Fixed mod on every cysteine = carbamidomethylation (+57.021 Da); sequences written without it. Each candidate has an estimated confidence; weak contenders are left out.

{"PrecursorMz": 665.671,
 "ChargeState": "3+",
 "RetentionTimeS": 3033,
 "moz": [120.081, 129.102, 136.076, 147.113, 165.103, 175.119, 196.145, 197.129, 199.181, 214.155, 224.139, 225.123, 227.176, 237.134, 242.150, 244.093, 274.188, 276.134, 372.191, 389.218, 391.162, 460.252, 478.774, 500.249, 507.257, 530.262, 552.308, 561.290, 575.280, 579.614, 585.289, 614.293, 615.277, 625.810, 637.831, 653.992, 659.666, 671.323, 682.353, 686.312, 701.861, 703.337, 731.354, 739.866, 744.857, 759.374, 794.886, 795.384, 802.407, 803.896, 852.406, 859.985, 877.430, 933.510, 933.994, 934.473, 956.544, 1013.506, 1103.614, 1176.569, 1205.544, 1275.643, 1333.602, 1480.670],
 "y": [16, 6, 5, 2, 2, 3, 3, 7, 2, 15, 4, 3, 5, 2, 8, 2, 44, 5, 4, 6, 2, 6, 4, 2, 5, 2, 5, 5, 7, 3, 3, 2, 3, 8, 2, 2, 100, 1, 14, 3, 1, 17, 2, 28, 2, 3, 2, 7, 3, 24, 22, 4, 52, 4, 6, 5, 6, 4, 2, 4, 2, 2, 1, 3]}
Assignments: 175.119 is y(1) +R; 274.188 is y(2) +V; 460.252 is y(4) +AD; 575.280 is y(5) +D; 703.337 is y(6) +Q; 802.407 is y(7) +V; 561.290 is y(9)(2+) +RY; 625.810 is y(10)(2+) +E; 682.353 is y(11)(2+) +L; 739.866 is y(12)(2+) +D; 877.430 is y(14)(2+) +FQ; 585.289 is y(14)(3+); 242.150 is b(2) +QL; 389.218 is b(3) +F; 803.896 is b(13)(2+); 686.312 is y(6)-17; 731.354 is y(12)-17(2+); 224.139 is b(2)-18; 225.123 is b(2)-17; 372.191 is b(3)-17; 500.249 is b(4)-17; 614.293 is b(5)-18; 615.277 is b(5)-17; 1013.506 is b(8)-17; 507.257 is b(8)-17(2+); 1176.569 is b(9)-17; 1275.643 is b(10)-17; 637.831 is b(10)-18(2+); 701.861 is b(11)-18(2+); 759.374 is b(12)-18(2+); 794.886 is b(13)-18(2+); 795.384 is b(13)-17(2+); 852.406 is b(14)-18(2+); 214.155 is a(2); 659.666 is precursor-18(3+); 244.093 is internal QD; 276.134 is internal FQ; 391.162 is internal FQD; 120.081 is immonium F; 136.076 is immonium Y
Candidates, best first:
1. QLFQDLERYVQDADVR (0.99)
Mods: none
Elemental formula: C87H135N25O29
Calculated mass: 1993.9858 Da

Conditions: Conditions of this sample: run type: standard. These are HCD spectra. The peptides are synthetic standards.